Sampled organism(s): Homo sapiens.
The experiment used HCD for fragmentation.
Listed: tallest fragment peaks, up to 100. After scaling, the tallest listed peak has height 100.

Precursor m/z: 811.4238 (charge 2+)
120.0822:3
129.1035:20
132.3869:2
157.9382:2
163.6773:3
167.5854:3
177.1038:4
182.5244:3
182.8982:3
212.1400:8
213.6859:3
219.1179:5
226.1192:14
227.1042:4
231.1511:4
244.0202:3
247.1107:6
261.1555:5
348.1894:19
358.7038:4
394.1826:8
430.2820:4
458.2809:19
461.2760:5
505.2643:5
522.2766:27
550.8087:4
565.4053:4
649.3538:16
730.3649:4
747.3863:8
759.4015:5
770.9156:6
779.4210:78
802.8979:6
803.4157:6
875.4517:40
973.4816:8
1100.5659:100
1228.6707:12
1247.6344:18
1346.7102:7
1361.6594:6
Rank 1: KM[Oxidation]VFPQPESTLSNK, 99%
Modified residues: oxidation on M2
Precursor error: +9.2 ppm
Bonds covered: 8 of 13
Protein match: PHD finger protein 20-like protein 1 (PHF20L1, A8MW92)
Protein positions: 249-262
Neutral mass: 1620.833 Da
Peak identities: 120.0822: imm(F); 129.1035: y(1)-H2O; 212.1400: b(2)-CH4SO; 219.1179: internal M[Oxidation]V-CO; 226.1192: internal PQ; 227.1042: internal PE; 247.1107: internal M[Oxidation]V; 261.1555: y(2); 348.1894: y(3); 394.1826: internal M[Oxidation]VF; 458.2809: b(4)-CH4SO; 461.2760: y(4); 522.2766: b(4); 649.3538: y(6); 730.3649: b(6)-NH3; 747.3863: b(6); 779.4210: precursor-CH4SO(2+); 802.8979: precursor-NH3(2+); 875.4517: y(8); 973.4816: b(8); 1100.5659: y(10); 1247.6344: y(11); 1346.7102: y(12); 1361.6594: b(12)